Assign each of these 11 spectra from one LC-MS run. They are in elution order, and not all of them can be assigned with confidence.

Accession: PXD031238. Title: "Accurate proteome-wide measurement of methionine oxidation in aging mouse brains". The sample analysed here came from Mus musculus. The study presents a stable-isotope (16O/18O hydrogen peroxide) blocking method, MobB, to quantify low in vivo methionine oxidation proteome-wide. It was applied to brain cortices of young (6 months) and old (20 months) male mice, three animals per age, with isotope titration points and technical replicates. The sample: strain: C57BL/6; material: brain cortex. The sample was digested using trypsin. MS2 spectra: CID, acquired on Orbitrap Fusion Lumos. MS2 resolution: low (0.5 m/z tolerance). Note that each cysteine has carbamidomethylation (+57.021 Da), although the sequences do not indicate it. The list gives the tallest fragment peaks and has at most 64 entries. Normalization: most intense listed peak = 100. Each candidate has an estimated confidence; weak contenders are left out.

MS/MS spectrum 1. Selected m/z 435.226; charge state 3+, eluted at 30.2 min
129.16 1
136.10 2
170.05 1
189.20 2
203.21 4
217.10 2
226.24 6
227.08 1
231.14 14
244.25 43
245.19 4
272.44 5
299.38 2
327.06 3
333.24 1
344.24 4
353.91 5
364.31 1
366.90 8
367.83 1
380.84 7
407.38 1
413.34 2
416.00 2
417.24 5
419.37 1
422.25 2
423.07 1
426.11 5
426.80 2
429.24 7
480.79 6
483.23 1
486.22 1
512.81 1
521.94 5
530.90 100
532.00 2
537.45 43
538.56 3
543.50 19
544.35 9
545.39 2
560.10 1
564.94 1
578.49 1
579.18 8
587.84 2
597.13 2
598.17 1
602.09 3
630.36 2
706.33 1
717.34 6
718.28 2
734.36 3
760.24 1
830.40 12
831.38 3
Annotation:
| m/z | ion |
|---|---|
| 244.25 | y2 |
| 480.79 | y8(2+) |
| 537.45 | y9(2+) |
| 602.09 | y10(2+) |
| 231.14 | b2 |
| 344.24 | b3 |
| 734.36 | b6 |
| 530.90 | b9(2+) |
| 226.24 | y2-H2O |
| 203.21 | a2 |
Peptide matches: {"TEISFRPNDPK": 0.90}
PTMs: none
Monoisotopic mass: 1302.6568 Da
Order taken from the database: S4-R6, P7-D9, P10-K11

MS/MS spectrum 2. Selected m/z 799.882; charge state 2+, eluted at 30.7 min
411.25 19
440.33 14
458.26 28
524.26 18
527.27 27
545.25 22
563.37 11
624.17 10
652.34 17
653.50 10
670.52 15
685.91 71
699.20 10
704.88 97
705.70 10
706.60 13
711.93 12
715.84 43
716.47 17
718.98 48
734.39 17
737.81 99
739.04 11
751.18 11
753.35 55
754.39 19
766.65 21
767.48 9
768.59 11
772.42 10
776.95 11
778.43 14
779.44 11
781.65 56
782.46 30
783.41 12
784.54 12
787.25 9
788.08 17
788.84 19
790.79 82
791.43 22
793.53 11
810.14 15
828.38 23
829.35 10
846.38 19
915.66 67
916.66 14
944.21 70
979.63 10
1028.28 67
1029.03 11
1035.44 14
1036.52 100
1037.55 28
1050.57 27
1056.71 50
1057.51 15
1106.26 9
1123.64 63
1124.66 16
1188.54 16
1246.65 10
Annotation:
| m/z | ion |
|---|---|
| 751.18 | y6 |
| 563.37 | b6 |
| 846.38 | b9 |
| 1188.54 | b12 |
| 734.39 | y6-NH3 |
| 458.26 | b5-H2O |
| 545.25 | b6-H2O |
| 828.38 | b9-H2O |
| 790.79 | precursor-NH3(2+) |
| 829.35 | b9-H2O M+1 |
Peptide matches: {"GTTSESPSVTQLSM[Oxidation]R as its M+2 isotope": 0.50, "none of these": 0.50}

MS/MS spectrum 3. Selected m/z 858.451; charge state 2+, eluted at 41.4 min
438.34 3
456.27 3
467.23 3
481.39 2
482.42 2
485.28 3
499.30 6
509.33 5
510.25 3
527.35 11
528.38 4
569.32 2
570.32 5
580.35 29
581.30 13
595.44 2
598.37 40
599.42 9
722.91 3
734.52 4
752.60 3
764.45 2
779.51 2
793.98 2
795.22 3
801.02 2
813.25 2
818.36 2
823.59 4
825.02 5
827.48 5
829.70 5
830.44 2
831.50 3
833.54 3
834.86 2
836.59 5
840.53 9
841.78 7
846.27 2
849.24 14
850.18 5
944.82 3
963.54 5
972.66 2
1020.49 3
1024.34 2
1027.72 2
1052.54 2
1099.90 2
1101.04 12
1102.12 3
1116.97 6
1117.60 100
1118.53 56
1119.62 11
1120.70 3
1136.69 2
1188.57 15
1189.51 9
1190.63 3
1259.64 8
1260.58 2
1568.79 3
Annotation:
| m/z | ion |
|---|---|
| 481.39 | y9(2+) |
| 456.27 | b5 |
| 527.35 | b6 |
| 598.37 | b7 |
| 752.60 | b9 |
| 438.34 | b5-H2O |
| 509.33 | b6-H2O |
| 580.35 | b7-H2O |
| 734.52 | b9-H2O |
| 831.50 | b10-H2O |
| 499.30 | a6 |
| 570.32 | a7 |
| 528.38 | b6 M+1 |
| 581.30 | b7-H2O M+1 |
| 599.42 | b7 M+1 |
Peptide matches: {"TAVLAAAPGPAEAGM[Oxidation]LEK as its M+3 isotope": 0.60, "TAVLAAAP[Oxidation]GPAEAGMLEK as its M+3 isotope": 0.05, "none of these": 0.35}

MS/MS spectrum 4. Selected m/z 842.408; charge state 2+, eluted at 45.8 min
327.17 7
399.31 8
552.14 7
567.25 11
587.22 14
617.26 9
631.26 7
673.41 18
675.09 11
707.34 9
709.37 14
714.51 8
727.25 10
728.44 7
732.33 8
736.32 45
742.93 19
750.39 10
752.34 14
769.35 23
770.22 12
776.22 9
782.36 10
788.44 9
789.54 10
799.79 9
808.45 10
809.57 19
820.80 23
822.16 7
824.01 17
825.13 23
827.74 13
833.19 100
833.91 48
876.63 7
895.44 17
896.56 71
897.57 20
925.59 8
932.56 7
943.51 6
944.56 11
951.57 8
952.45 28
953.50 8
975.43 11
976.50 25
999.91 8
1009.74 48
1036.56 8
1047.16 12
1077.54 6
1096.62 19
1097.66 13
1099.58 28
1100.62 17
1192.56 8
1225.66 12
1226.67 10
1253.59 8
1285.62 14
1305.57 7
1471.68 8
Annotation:
| m/z | ion |
|---|---|
| 707.34 | y6 |
| 399.31 | b4 |
| 732.33 | b7 |
| 975.43 | b10 |
| 788.44 | y7-H2O |
| 932.56 | y9-H2O |
| 567.25 | b6-H2O |
| 714.51 | b7-H2O |
Peptide matches: {"VLGEGEFGSVM[Oxidation]EGNLK as its M+2 isotope": 0.70, "none of these": 0.30}

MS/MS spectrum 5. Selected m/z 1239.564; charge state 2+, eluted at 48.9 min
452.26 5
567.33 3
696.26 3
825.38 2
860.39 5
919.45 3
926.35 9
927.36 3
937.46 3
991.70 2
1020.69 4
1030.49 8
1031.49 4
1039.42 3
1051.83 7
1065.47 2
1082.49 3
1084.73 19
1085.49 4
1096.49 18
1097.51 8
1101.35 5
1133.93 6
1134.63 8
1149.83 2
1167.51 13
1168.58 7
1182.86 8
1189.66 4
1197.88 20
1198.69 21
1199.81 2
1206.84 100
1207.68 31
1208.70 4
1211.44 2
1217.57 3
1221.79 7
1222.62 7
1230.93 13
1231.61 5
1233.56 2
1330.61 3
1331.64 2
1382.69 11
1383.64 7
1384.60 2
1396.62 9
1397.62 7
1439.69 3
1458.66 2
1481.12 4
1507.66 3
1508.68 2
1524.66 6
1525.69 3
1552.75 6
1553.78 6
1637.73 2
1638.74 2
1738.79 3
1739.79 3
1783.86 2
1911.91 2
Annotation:
| m/z | ion |
|---|---|
| 1231.61 | y10 |
| 1082.49 | b9 |
| 1382.69 | b11 |
| 1439.69 | b12 |
| 1552.75 | b13 |
| 1911.91 | b16 |
| 937.46 | b8-NH3 |
| 1065.47 | b9-NH3 |
| 926.35 | a8 |
| 1217.57 | a10 |
| 1524.66 | a13 |
| 1383.64 | b11 M+1 |
| 1553.78 | b13 M+1 |
Peptide matches: {"NPVWNETLQYHGITEEDM[Oxidation]QR as its M+2 isotope": 0.80, "none of these": 0.20}

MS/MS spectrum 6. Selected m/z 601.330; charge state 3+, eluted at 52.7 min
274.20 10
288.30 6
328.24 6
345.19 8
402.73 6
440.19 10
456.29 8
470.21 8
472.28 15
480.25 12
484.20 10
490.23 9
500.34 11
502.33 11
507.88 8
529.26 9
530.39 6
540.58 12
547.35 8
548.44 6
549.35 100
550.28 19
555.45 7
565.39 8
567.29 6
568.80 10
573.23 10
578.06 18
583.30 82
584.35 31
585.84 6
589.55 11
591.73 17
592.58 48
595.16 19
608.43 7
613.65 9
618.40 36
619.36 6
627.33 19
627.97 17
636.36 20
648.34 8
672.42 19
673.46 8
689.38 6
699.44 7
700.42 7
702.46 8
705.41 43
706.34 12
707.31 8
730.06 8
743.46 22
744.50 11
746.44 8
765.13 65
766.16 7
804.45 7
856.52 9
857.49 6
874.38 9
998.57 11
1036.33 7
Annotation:
| m/z | ion |
|---|---|
| 547.35 | y5 |
| 591.73 | y12(2+) |
| 274.20 | b2 |
| 490.23 | b4 |
| 618.40 | b5 |
| 998.57 | b9 |
| 549.35 | b10(2+) |
| 578.06 | b11(2+) |
| 627.33 | b12(2+) |
| 529.26 | y5-H2O |
| 472.28 | b4-H2O |
| 568.80 | b11-H2O(2+) |
| 619.36 | b5 M+1 |
Peptide matches: {"SWDTKPGLLVGVPGM[Oxidation]VK as its M+2 isotope": 0.80, "SWDTKPGLLVGVP[Oxidation]GMVK as its M+2 isotope": 0.15}

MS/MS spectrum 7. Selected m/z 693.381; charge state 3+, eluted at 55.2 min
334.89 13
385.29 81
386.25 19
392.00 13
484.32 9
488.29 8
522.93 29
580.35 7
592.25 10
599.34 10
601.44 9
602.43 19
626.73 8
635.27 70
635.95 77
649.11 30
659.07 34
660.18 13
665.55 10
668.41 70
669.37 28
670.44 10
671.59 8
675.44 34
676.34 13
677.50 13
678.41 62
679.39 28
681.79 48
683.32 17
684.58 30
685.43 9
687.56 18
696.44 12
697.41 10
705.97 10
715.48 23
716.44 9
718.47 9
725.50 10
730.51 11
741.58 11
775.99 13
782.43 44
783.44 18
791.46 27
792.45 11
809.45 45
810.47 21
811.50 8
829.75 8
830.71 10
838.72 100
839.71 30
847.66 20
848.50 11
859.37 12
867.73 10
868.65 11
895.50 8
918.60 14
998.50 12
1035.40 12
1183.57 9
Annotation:
| m/z | ion |
|---|---|
| 385.29 | y3 |
| 484.32 | y4 |
| 668.41 | y6 |
| 334.89 | y6(2+) |
| 782.43 | y7 |
| 895.50 | y8 |
| 838.72 | y16(2+) |
| 696.44 | b9 |
| 809.45 | b10 |
| 580.35 | b8-NH3 |
| 678.41 | b9-H2O |
| 791.46 | b10-H2O |
| 386.25 | y3 M+1 |
| 669.37 | y6 M+1 |
| 679.39 | b9-H2O M+1 |
| 783.44 | y7 M+1 |
| 792.45 | b10-H2O M+1 |
| 810.47 | b10 M+1 |
Peptide matches: {"GAAGSGPVVLPAGM[Oxidation]INPSVPIR as its M+2 isotope": 0.85, "none of these": 0.15}
PTMs: oxidation on M14
Monoisotopic mass: 2075.1197 Da
Order taken from the database: G1-G6, P7-V9, P11-M14, P17-S18, P20-R22

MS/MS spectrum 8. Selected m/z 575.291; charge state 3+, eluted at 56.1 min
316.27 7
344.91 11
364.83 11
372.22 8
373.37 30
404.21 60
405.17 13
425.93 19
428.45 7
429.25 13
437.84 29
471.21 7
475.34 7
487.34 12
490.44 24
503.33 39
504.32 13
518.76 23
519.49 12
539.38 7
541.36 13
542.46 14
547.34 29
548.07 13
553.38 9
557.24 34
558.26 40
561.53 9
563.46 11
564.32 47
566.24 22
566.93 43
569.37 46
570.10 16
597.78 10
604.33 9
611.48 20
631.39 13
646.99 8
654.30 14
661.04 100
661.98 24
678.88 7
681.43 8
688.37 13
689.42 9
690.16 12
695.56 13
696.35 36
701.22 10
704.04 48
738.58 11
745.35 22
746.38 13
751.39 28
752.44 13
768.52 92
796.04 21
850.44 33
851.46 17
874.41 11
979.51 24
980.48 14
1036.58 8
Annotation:
| m/z | ion |
|---|---|
| 404.21 | y3 |
| 503.33 | y4 |
| 631.39 | y5 |
| 316.27 | y5(2+) |
| 688.37 | y6 |
| 344.91 | y6(2+) |
| 745.35 | y7 |
| 373.37 | y7(2+) |
| 874.41 | y8 |
| 437.84 | y8(2+) |
| 487.34 | y9(2+) |
| 405.17 | y3 M+1 |
| 504.32 | y4 M+1 |
| 746.38 | y7 M+1 |
Peptide matches: {"VLLM[Oxidation]EFVEGGQVNDR as its M+2 isotope": 0.90}
PTMs: oxidation on M4
Monoisotopic mass: 1720.8454 Da
Order taken from the database: V1-F6, N13-R15

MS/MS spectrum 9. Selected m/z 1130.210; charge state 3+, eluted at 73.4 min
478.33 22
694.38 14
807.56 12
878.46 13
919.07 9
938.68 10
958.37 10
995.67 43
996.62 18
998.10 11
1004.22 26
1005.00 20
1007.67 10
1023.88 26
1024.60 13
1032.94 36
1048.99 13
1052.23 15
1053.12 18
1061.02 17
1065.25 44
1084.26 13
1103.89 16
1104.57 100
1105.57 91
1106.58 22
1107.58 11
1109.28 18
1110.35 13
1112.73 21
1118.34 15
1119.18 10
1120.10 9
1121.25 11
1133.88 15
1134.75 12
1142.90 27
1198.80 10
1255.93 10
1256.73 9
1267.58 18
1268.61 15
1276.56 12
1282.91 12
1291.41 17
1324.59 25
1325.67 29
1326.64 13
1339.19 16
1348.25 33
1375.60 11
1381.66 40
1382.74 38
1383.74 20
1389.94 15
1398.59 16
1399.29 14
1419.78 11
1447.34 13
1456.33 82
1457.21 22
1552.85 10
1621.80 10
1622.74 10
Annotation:
| m/z | ion |
|---|---|
| 478.33 | y4 |
| 694.38 | y6 |
| 807.56 | y7 |
| 878.46 | y8 |
| 1104.57 | y10 |
| 1267.58 | y11 |
| 1324.59 | y12 |
| 1381.66 | y13 |
| 1121.25 | y21(2+) |
| 1276.56 | b13 |
| 1375.60 | b14 |
| 1621.80 | b16 |
| 919.07 | b18(2+) |
| 1004.22 | b20(2+) |
| 1032.94 | b21(2+) |
| 1061.02 | b22(2+) |
| 1255.93 | b25(2+) |
| 1291.41 | b26(2+) |
| 998.10 | y19-H2O(2+) |
| 938.68 | b19-H2O(2+) |
| 1052.23 | b22-H2O(2+) |
| 1268.61 | y11 M+1 |
| 1382.74 | y13 M+1 |
| 1622.74 | b16 M+1 |
Peptide matches: {"GYSFGHPSSVAGEVVFNTGLGGYPEALTDPAYK as its M+1 isotope": 0.35, "GYSFGHPSSVAGEVVFN[Deamidated]TGLGGYPEALTDPAYK": 0.30, "none of these": 0.35}

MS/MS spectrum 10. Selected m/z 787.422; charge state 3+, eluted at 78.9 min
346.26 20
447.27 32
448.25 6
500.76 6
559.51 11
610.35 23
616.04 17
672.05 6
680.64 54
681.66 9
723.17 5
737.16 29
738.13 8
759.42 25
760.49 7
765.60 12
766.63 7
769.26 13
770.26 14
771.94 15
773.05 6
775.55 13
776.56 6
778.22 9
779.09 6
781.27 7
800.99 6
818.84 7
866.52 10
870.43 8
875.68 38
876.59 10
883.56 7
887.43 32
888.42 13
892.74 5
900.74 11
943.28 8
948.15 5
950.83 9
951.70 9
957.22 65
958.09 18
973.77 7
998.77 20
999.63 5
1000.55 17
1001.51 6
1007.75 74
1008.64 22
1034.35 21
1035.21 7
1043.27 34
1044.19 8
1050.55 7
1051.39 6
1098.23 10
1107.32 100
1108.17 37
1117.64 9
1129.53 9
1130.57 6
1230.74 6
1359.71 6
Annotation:
| m/z | ion |
|---|---|
| 346.26 | y3 |
| 447.27 | y4 |
| 610.35 | y5 |
| 883.56 | b8 |
| 1117.64 | b10 |
| 559.51 | b10(2+) |
| 1230.74 | b11 |
| 616.04 | b11(2+) |
| 1359.71 | b12 |
| 680.64 | b12(2+) |
| 737.16 | b13(2+) |
| 800.99 | b14(2+) |
| 866.52 | b8-NH3 |
| 448.25 | y4 M+1 |
Peptide matches: {"KGTQLLEIYALEIQM[Oxidation]YTAQK as its M+3 isotope": 0.99}
PTMs: oxidation on M15
Monoisotopic mass: 2356.2348 Da
Order taken from the database: K1-I8, Y9-A10, A18-K20

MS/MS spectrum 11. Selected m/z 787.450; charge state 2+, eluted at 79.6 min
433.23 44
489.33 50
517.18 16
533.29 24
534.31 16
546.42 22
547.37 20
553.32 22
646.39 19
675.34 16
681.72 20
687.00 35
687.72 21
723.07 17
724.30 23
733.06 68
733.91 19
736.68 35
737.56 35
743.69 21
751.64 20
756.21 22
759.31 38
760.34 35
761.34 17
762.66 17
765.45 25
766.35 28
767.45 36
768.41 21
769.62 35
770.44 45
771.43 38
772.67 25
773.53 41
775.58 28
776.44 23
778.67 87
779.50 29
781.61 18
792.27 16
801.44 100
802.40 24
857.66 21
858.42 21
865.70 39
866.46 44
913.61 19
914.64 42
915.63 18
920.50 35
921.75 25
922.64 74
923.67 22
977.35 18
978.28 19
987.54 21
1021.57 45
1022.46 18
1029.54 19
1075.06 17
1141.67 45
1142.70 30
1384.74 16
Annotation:
| m/z | ion |
|---|---|
| 433.23 | y3 |
| 546.42 | y4 |
| 773.53 | y6 |
| 920.50 | y7 |
| 1021.57 | y8 |
| 553.32 | b5 |
| 801.44 | b7 |
| 1141.67 | b10 |
| 778.67 | precursor-H2O(2+) |
| 802.40 | b7 M+1 |
| 1022.46 | y8 M+1 |
| 1142.70 | b10 M+1 |
Peptide matches: {"VLQVLTFNLLEER": 0.99}
PTMs: none
Monoisotopic mass: 1572.8875 Da
Order taken from the database: V1-L5, N8-L9, E11-R13